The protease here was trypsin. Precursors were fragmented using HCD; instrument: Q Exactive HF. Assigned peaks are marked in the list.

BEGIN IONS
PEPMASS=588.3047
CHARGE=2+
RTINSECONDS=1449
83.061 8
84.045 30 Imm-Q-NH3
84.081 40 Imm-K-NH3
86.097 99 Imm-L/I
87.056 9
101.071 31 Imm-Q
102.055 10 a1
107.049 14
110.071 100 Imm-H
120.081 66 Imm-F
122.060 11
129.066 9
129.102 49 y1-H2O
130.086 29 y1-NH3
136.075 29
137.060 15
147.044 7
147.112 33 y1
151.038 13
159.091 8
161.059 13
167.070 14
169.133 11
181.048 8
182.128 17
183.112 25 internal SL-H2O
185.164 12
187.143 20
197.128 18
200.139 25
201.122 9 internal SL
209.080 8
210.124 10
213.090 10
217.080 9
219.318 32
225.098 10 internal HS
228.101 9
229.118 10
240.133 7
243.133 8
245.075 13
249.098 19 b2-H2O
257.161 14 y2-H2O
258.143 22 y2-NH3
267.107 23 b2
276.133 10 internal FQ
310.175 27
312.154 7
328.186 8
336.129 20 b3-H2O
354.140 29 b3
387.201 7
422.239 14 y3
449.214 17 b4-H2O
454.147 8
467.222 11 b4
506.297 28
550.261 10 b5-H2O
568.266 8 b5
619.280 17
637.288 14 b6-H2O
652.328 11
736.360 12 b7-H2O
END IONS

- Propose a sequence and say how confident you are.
  [Acetyl]-SHSLTSVFQK, 0.99

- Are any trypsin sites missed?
  No.